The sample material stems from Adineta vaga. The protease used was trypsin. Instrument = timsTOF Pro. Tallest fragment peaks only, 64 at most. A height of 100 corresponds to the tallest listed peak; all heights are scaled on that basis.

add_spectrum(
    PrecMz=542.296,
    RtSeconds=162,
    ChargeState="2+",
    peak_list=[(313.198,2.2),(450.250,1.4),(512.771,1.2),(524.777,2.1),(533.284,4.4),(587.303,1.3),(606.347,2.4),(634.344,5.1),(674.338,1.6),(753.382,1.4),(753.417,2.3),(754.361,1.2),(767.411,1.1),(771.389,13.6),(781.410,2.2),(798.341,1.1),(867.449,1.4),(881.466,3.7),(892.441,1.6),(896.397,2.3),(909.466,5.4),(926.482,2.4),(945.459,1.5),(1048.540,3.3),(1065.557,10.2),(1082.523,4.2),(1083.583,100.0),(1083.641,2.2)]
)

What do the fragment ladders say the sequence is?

Precursor m/z 542.296, charge 2+, neutral mass 1082.577 Da.

The y ions, taken from the C-terminus, build up from water plus a proton (19.018):
y 450.250: +431.232 = an unresolved gap
y 587.303: +137.053 = H
y 674.338: +87.035 = S
y 771.389: +97.051 = P
The gap from the last y ion to the whole peptide (MH+) is 312.20, which corresponds to a gap consistent with R + R

Stepping through the b ions from the N-terminus, beginning from a proton (1.007):
b 313.198: +312.191 = a gap consistent with R + R
b 634.344: +321.146 = an unresolved gap
b 781.410: +147.066 = F
b 909.466: +128.056 = Q
Between the last b ion and the whole peptide (MH+ - H2O): 156.11 = R

These singly charged ions give only part of the sequence: [312.191 Da]PSHFQR.

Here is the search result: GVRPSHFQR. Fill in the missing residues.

312.191 = GVR (calculated 312.191)
Total: 1082.573 Da calculated, 1082.577 Da from the precursor.

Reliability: secure, 99%
Peaks accounted for: 1083.583 [parent]; 771.389 [y6]; 909.466 [b8]; 634.344 [b6]; 533.284 [parent-H2O²⁺]; 606.347 [a6]; 753.417 [a7]; 781.410 [b7]; 313.198 [b3]; 892.441 [b8-NH3]; 674.338 [y5]; 753.382 [y6-H2O]; 450.250 [y3]; 587.303 [y4]; 754.361 [y6-NH3]